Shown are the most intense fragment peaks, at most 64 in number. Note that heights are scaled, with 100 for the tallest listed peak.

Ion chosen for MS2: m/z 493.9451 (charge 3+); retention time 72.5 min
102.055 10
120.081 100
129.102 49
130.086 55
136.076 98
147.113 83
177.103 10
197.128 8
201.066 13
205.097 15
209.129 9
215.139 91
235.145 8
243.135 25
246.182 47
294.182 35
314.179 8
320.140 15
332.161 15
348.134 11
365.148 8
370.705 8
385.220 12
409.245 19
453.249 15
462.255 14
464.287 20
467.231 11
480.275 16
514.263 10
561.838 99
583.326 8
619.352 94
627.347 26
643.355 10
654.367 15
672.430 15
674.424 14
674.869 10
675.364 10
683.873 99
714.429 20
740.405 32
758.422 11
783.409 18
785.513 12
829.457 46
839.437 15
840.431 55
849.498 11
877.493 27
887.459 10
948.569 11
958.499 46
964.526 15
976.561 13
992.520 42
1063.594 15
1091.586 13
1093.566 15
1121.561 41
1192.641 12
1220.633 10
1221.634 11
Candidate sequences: {"LEDLRIPYAYVK": "confident, 99%"}
Modifications: none; Calculated mass: 1478.8133 Da; Precursor error: +0.1 ppm; Measured neutral mass: 1478.813 Da
Matched peaks: {"147.113": "y1", "246.182": "y2", "409.245": "y3", "740.405": "y6", "370.705": "y6++", "561.838": "y9++", "619.352": "y10++", "683.873": "y11++", "243.135": "b2", "627.347": "b5", "314.179": "b5++", "129.102": "y1-H2O", "130.086": "y1-NH3", "674.869": "y11-H2O++", "675.364": "y11-NH3++", "215.139": "a2", "332.161": "internal-PYA", "385.220": "internal-DLR", "514.263": "internal-EDLR", "102.055": "imm E", "136.076": "imm Y"}

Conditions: The material is from Lathyrus oleraceus. Recorded for this sample: material: chloroplast membrane fraction; extract: sucrose gradient membrane fraction, in-gel tryptic digest. The protease here was trypsin. Instrument used: Orbitrap Eclipse.